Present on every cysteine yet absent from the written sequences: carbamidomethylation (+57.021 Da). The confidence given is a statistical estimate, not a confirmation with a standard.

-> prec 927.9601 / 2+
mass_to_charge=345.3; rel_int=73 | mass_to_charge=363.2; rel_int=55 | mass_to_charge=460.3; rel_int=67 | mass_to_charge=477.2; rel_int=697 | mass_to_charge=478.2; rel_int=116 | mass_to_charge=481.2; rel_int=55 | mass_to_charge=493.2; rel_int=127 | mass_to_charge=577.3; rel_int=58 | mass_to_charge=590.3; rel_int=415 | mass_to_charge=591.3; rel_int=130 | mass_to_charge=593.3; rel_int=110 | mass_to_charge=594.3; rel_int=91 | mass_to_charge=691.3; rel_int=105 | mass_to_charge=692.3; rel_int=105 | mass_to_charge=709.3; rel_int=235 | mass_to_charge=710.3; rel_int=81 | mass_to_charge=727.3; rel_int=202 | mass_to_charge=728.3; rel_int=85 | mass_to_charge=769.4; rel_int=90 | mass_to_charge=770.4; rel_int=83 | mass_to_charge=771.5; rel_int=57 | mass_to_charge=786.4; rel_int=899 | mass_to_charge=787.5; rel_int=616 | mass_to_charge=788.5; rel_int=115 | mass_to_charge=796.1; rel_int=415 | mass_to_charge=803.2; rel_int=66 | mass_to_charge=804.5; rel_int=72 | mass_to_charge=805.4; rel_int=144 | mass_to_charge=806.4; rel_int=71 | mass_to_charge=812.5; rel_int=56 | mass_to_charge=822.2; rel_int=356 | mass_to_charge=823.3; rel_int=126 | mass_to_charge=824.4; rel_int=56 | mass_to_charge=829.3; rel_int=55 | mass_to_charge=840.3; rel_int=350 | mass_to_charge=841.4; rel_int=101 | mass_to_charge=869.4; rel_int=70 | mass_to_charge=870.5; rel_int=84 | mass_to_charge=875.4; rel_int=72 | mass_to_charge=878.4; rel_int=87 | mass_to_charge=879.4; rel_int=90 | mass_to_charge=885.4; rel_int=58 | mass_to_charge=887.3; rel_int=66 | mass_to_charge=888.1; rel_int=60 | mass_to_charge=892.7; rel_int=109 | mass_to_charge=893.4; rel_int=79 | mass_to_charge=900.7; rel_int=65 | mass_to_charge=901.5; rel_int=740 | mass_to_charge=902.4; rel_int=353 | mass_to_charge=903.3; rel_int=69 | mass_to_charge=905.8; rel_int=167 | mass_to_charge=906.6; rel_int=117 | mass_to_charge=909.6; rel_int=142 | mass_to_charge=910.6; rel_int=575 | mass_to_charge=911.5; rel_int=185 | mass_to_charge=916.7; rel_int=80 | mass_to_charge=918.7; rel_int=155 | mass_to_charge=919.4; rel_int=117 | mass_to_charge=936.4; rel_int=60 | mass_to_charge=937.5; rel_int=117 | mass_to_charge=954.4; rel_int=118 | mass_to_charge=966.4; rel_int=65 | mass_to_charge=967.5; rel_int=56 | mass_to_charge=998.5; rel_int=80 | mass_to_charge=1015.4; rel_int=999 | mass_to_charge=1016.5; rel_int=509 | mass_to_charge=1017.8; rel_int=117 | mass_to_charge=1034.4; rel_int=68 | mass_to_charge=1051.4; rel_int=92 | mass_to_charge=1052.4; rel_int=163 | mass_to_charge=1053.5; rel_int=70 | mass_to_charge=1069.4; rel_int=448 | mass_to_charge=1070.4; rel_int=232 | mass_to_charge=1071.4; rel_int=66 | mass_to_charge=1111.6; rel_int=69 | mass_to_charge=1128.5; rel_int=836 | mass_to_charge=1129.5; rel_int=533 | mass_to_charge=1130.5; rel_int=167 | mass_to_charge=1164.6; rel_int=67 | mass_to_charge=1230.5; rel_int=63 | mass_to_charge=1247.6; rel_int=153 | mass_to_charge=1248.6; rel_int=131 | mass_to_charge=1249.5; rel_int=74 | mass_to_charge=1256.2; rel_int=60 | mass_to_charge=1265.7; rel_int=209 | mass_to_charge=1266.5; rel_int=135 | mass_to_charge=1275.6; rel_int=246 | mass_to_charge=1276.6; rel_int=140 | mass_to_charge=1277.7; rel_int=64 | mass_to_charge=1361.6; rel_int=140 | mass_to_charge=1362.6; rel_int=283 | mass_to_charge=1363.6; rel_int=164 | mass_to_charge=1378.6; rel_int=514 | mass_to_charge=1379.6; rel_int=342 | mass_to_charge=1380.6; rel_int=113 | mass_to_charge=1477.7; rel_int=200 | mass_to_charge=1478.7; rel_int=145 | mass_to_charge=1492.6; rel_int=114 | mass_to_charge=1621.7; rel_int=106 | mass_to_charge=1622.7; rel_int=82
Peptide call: TYLN(deam)SFLNDPVINESK
Confidence: very strong, 98%
Close rivals: nothing close
Formula: C83H127N19O29; Calculated mass: 1853.9047 Da; Precursor error: +0.5 ppm; Cleavages seen: 12 of 15; Order taken from the database: T1-Y2, P10-V11, S15-K16
Explained peaks: 1015.4 is y9, 786.4 is y7, 1128.5 is y10, 901.5 is y8, 477.2 is y4, 1129.5 is y10 M+1, 1378.6 is b12, 1016.5 is y9 M+1, 1069.4 is b9, 796.1 is y14++, 590.3 is y5, 902.4 is y8 M+1, 840.3 is b7, 1379.6 is b12 M+1, 1362.6 is y12, 1275.6 is y11, 709.3 is b6-H2O, 1070.4 is b9 M+1, 1265.7 is b11, 727.3 is b6, 1477.7 is y13, 1363.6 is y12 M+1, 1052.4 is b9-NH3, 1247.6 is b11-H2O, 1478.7 is y13 M+1, 1361.6 is b12-NH3, 1276.6 is y11 M+1, 1266.5 is b11 M+1, 591.3 is y5 M+1, 493.2 is b4, 954.4 is b8, 937.5 is b8-NH3, 478.2 is y4 M+1, 1492.6 is b13, 1621.7 is b14, 841.4 is b7 M+1, 1051.4 is b9-H2O, 769.4 is y7-NH3, 728.3 is b6 M+1, 1622.7 is b14 M+1, 998.5 is y9-NH3, 1053.5 is b9-NH3 M+1, 1111.6 is y10-NH3, 936.4 is b8-H2O, 812.5 is a7, 363.2 is y3

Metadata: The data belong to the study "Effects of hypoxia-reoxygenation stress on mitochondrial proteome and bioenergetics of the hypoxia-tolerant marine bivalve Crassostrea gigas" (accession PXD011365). The sample material stems from Magallana gigas. Recorded for this sample: material: gill mitochondria; extract: phosphoprotein-enriched mitochondrial proteins. Digested with trypsin. MS2 resolution: low (0.5 m/z tolerance).